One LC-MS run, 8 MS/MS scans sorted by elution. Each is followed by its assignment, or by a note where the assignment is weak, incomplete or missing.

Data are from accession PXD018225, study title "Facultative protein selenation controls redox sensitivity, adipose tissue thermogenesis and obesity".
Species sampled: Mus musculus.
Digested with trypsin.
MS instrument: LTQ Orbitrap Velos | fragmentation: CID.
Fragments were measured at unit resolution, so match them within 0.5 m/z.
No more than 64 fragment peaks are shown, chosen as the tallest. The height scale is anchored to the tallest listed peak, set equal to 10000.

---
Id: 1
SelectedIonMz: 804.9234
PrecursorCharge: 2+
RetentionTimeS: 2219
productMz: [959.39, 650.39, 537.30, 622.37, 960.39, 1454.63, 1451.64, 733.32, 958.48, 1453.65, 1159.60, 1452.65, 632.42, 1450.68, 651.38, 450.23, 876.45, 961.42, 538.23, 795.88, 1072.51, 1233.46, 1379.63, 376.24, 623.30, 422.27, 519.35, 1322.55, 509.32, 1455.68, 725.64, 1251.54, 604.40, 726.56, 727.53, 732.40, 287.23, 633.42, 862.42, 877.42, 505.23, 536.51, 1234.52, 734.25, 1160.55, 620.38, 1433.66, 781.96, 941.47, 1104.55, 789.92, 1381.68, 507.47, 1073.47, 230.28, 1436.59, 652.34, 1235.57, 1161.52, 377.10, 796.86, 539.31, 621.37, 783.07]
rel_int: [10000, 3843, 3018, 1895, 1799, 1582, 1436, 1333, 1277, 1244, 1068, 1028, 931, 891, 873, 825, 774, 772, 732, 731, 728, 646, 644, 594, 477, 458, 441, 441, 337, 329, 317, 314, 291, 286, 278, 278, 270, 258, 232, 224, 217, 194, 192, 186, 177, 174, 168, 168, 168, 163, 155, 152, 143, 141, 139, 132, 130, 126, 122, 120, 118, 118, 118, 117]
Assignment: [TMT6plex]-GYSIPEC[Nethylmaleimide]Q[Deamidated]K[TMT6plex] - 99%
Mods: a TMT 6/10/11-plex tag on the N-terminus, N-ethylmaleimide on C7, deamidation on Q8 and a TMT 6/10/11-plex tag on K9 | Explained intensity: 71% | Bond coverage: 8 of 8 | Measured neutral mass: 1607.832 Da
Assigned peaks:
376.24 y1
505.23 y2
733.32 y3
862.42 y4
959.39 y5
1072.51 y6
1159.60 y7
1322.55 y8
287.23 b1
450.23 b2
537.30 b3
650.39 b4
876.45 b6
1233.46 b8
941.47 y5-18
519.35 b3-18
632.42 b4-18
422.27 a2
509.32 a3
622.37 a4
795.88 precursor-18^2+
377.10 y1 isotope
538.23 b3 isotope
633.42 b4-18 isotope
651.38 b4 isotope
734.25 y3 isotope
877.42 b6 isotope
960.39 y5 isotope
1073.47 y6 isotope
1160.55 y7 isotope
1234.52 b8 isotope

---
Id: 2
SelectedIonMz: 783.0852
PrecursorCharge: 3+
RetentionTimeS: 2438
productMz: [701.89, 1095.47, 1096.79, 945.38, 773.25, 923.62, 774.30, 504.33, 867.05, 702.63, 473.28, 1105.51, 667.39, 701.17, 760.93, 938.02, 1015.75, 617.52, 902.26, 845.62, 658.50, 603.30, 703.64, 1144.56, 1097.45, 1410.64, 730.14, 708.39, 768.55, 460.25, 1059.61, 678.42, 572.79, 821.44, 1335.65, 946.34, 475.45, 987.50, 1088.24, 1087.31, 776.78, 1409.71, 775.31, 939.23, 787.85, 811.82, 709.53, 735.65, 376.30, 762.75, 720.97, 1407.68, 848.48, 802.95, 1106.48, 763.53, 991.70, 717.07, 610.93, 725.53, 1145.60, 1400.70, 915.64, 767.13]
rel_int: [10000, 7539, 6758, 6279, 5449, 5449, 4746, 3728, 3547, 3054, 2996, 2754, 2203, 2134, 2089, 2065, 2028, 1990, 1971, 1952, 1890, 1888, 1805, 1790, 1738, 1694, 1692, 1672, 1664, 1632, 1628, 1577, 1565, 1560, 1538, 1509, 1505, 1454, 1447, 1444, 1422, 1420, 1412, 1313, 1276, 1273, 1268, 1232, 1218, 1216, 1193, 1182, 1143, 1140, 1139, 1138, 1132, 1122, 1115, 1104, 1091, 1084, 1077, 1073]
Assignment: [TMT6plex]-SC[Nethylmaleimide]IDGN[Deamidated]SGTSIQSLRPK[TMT6plex] - 70%
Measured neutral mass: 2346.234 Da
Assigned peaks:
376.30 y1
473.28 y2
701.89 y11^2+
787.85 y13^2+
845.62 y14^2+
902.26 y15^2+
773.25 b4
945.38 b6
938.02 b15^2+
725.53 y4-17
658.50 y10^2+ or b3
946.34 b6 isotope

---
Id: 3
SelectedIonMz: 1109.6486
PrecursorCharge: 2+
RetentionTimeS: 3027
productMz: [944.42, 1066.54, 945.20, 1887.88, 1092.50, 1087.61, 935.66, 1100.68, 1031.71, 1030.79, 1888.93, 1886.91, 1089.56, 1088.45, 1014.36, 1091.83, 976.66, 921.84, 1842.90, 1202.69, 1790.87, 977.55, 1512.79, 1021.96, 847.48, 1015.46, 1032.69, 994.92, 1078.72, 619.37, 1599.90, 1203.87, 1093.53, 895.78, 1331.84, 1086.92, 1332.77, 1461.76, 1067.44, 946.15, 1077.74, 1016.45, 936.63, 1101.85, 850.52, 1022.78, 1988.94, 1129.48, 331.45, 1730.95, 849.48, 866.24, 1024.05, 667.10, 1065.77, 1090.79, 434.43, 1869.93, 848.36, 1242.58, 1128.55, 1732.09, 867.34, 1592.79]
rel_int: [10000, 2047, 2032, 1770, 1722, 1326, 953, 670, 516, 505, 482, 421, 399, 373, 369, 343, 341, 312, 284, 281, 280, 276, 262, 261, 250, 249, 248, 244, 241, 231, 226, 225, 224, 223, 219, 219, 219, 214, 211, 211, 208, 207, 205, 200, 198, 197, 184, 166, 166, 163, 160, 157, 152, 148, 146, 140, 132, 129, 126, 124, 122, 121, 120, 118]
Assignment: [TMT6plex]-TPPTMEEILK[TMT6plex]NEK[TMT6plex] with an M+1 precursor - 75%; else [TMT6plex]-TPPTMEEILK[TMT6plex]N[Deamidated]EK[TMT6plex] - 25%
From protein: NADH dehydrogenase [ubiquinone] 1 alpha subcomplex assembly factor 2 (Ndufaf2, Q59J78) | Measured neutral mass: 2217.283 Da (M+1 peak)
Assigned peaks for the first candidate:
619.37 y3
976.66 y4
1089.56 y5
1202.69 y6
1331.84 y7
1886.91 y12
944.42 y12^2+
1128.55 b8
1203.87 y6 isotope
1332.77 y7 isotope

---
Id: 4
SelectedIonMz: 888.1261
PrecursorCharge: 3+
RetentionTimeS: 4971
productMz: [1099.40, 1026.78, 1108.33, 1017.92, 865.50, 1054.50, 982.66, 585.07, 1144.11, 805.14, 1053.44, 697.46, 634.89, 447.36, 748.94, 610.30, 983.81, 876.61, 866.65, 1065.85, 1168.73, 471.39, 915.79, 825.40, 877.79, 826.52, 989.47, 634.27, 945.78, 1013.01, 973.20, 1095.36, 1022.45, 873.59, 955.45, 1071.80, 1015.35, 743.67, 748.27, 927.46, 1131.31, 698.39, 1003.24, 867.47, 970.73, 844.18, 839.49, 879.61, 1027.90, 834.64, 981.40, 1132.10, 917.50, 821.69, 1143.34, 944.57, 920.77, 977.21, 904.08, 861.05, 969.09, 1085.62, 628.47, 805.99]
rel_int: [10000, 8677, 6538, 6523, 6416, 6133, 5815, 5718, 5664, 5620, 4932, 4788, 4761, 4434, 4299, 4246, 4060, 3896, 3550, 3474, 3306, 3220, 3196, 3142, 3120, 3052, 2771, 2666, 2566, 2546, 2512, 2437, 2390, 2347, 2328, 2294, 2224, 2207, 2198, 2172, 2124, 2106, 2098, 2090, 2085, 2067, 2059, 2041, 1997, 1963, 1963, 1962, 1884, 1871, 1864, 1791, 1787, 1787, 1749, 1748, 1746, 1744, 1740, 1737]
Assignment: [TMT6plex]-HFIEQGINVC[Nethylmaleimide]LC[Nethylmaleimide]QSYAK[TMT6plex] with an M+1 precursor - 50%; else [TMT6plex]-HFIEQ[Deamidated]GINVC[Nethylmaleimide]LC[Nethylmaleimide]QSYAK[TMT6plex] - 20%; else [TMT6plex]-HFIEQGIN[Deamidated]VC[Nethylmaleimide]LC[Nethylmaleimide]QSYAK[TMT6plex] - 15%
From protein: Aspartate aminotransferase, mitochondrial (Got2, P05202) | Measured neutral mass: 2661.356 Da (M+1 peak)
Assigned peaks for the first candidate:
447.36 y2
610.30 y3
697.46 y4
825.40 y5
1053.44 y6
861.05 y11^2+
1017.92 y14^2+
471.39 b6^2+
1054.50 b7
585.07 b8^2+
634.27 b9^2+
748.27 b10^2+
805.14 b11^2+
1026.78 b14^2+
1108.33 b15^2+
944.57 y13-18^2+
698.39 y4 isotope

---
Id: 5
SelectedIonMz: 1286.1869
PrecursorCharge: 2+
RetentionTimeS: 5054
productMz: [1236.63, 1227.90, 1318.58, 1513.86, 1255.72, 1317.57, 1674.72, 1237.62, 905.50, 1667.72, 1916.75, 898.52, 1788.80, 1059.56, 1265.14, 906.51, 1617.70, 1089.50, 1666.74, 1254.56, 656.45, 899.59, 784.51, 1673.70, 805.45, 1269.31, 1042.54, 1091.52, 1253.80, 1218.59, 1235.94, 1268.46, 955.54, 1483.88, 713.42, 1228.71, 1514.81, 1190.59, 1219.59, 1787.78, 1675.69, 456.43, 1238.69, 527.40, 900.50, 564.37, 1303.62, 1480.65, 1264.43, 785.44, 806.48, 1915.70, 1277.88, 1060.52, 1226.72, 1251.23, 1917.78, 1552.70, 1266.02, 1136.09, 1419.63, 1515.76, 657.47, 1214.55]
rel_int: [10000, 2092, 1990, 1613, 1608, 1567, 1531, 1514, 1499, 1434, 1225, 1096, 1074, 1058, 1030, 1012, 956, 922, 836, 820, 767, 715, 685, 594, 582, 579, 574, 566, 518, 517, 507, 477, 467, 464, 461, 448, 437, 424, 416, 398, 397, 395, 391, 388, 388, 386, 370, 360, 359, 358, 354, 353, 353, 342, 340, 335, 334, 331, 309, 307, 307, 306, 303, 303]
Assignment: [TMT6plex]-IIAEGANGPTTPEADK[Succinyl]IFLER - 85%
Mods: a TMT 6/10/11-plex tag on the N-terminus and succinylation on K16 | Explained intensity: 45% | Bond coverage: 11 of 20 | From protein: Glutamate dehydrogenase 1, mitochondrial (Glud1, P26443) | Measured neutral mass: 2570.359 Da
Assigned peaks:
564.37 y4
905.50 y6
1091.52 y8
1317.57 y10
1673.70 y14
1787.78 y15
1915.70 y17
456.43 b2
527.40 b3
656.45 b4
713.42 b5
784.51 b6
898.52 b7
955.54 b8
1254.56 b11
1480.65 b13
1666.74 b15
1236.63 b11-18
1226.72 a11
657.47 b4 isotope
785.44 b6 isotope
899.59 b7 isotope
906.51 y6 isotope

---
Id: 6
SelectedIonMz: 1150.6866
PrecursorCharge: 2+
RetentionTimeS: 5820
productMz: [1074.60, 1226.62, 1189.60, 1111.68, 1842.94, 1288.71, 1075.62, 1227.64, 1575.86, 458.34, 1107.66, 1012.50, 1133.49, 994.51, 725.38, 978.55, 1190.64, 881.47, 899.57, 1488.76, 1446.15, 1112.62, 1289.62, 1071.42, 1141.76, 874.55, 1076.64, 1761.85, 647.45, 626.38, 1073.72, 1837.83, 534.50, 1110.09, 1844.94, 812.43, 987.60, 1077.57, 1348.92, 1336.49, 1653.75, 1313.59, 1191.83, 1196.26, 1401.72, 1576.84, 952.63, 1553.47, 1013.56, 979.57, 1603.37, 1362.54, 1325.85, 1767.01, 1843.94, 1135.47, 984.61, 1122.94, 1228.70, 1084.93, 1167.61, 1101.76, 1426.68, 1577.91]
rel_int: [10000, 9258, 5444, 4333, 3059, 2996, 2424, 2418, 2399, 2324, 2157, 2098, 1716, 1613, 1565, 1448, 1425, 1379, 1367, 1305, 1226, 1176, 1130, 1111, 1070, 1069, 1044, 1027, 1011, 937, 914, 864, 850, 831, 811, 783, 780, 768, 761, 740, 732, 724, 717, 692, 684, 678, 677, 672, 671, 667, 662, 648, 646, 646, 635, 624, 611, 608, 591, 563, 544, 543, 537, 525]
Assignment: [TMT6plex]-VEPAVSSIVN[Deamidated]SIQVLASK[TMT6plex] - 99%
Mods: a TMT 6/10/11-plex tag on the N-terminus, deamidation on N10 and a TMT 6/10/11-plex tag on K18 | Explained intensity: 73% | Bond coverage: 12 of 17 | From protein: Ribosome-binding protein 1 (Rrbp1, Q99PL5) | Measured neutral mass: 2299.359 Da
Assigned peaks:
647.45 y4
874.55 y6
987.60 y7
1074.60 y8
1189.60 y9
1288.71 y10
1401.72 y11
1488.76 y12
1575.86 y13
1842.94 y16
458.34 b2
626.38 b4
725.38 b5
812.43 b6
899.57 b7
1012.50 b8
1111.68 b9
1226.62 b10
1313.59 b11
1426.68 b12
1653.75 b14
1767.01 b15
881.47 b7-18
994.51 b8-18
984.61 a8
1141.76 precursor-18^2+
1013.56 b8 isotope
1075.62 y8 isotope
1112.62 b9 isotope
1190.64 y9 isotope
1227.64 b10 isotope
1289.62 y10 isotope
1576.84 y13 isotope
1843.94 y16 isotope

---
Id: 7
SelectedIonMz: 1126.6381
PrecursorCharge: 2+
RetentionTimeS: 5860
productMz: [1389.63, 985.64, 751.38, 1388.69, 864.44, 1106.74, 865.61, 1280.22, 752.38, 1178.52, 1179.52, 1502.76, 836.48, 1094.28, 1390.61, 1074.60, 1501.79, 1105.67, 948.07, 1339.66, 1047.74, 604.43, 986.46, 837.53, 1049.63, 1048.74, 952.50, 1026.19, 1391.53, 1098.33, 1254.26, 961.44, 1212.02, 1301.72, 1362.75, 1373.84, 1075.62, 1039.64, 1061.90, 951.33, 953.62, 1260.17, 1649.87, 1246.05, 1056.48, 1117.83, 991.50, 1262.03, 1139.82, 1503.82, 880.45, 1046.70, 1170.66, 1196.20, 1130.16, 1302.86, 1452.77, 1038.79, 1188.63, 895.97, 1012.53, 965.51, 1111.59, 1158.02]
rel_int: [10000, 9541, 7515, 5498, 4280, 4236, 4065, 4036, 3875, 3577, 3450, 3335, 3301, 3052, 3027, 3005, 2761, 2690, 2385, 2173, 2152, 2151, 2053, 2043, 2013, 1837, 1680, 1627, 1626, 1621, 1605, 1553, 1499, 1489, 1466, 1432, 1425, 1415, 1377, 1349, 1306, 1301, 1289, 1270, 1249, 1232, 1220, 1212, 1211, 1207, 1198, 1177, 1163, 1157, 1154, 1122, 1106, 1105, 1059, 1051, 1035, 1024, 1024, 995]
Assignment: none found
Measured neutral mass: 2251.262 Da

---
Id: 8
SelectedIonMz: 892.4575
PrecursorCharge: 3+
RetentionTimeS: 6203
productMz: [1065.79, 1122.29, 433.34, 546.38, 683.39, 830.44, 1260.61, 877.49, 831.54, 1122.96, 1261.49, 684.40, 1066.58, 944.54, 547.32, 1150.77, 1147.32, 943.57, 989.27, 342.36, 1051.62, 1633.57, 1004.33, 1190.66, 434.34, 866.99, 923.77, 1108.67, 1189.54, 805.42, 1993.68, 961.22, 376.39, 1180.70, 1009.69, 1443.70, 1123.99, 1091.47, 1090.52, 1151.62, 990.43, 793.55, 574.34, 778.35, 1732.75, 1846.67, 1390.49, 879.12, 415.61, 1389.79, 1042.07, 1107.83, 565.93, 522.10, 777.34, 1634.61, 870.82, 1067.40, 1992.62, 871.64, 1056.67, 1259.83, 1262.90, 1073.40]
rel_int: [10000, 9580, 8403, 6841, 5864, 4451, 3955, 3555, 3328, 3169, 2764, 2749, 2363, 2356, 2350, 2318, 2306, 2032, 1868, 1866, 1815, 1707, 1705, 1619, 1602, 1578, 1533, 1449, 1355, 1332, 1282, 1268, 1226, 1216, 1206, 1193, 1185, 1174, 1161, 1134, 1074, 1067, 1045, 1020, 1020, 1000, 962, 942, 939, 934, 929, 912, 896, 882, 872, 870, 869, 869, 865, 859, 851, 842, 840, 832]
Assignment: [TMT6plex]-SMTC[Nethylmaleimide]PS[Formyl]TGLEEDVLFHIGK[TMT6plex] - 30%; else [TMT6plex]-S[Formyl]MTC[Nethylmaleimide]PSTGLEEDVLFHIGK[TMT6plex] - 30%; else [TMT6plex]-SMT[Formyl]C[Nethylmaleimide]PSTGLEEDVLFHIGK[TMT6plex] - 15%; else [TMT6plex]-SMTC[Nethylmaleimide]PST[Formyl]GLEEDVLFHIGK[TMT6plex] - 15%
From protein: 2-oxoglutarate dehydrogenase complex component E1 (Ogdh, Q60597) | Measured neutral mass: 2674.351 Da
Assigned peaks for the first candidate:
376.39 y1
433.34 y2
546.38 y3
683.39 y4
342.36 y4^2+
830.44 y5
943.57 y6
522.10 y7^2+
793.55 y12^2+
777.34 b4
989.27 b6
1090.52 b7
1147.32 b8
574.34 b8^2+
1260.61 b9
1633.57 b12
1732.75 b13
866.99 b13^2+
923.77 b14^2+
1065.79 b16^2+
1122.29 b17^2+
1150.77 b18^2+
1056.67 b16-18^2+
434.34 y2 isotope
547.32 y3 isotope
684.40 y4 isotope
990.43 b6 isotope
1261.49 b9 isotope
1634.61 b12 isotope